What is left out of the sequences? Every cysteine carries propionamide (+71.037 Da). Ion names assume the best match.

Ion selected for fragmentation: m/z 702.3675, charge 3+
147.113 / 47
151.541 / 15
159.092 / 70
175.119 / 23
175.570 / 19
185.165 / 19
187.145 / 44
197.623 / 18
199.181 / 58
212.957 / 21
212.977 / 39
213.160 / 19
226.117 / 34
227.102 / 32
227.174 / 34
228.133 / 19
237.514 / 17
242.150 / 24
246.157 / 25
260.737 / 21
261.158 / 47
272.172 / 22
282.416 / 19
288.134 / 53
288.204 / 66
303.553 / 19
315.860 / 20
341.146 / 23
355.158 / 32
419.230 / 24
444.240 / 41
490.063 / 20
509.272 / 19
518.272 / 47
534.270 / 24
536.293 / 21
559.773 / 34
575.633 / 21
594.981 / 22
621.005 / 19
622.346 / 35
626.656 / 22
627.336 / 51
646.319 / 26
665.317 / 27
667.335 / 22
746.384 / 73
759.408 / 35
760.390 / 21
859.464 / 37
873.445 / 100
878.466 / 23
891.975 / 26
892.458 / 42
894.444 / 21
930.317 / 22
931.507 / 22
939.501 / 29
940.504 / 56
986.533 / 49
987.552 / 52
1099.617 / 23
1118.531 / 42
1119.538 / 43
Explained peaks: 147.113 = y1, 261.158 = y2, 341.146 = PEN internal, 518.272 = b5, 534.270 = y4, 559.773 = y9++, 665.317 = y5, 746.384 = b7, 859.464 = b8, 873.445 = b15++, 987.552 = b9, 1118.531 = y9, 1119.538 = y9 M+1
Likeliest peptide: [Gln->pyro-Glu]-QGIVHLDLKPENIMCVNK
ID confidence: 0.99
Monoisotopic mass: 2104.0809 Da; Precursor error: -0.1 ppm; Explained intensity: 29%; Cleavages seen: 9 of 17; Protein match: Myosin light chain kinase, smooth muscle (MYLK, Q28824); Location: 840-857; Taxon: Bos taurus; Residues whose order the peaks leave open: Q1-H5, L6-D7, P10-I13

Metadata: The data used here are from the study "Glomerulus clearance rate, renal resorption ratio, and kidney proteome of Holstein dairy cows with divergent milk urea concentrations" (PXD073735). Species: Bos taurus. Sample conditions: strain: German Holstein; material: kidney cortex and medulla; medium: total mixed ration, 15% crude protein. Digestion: trypsin. Run on Q Exactive HF.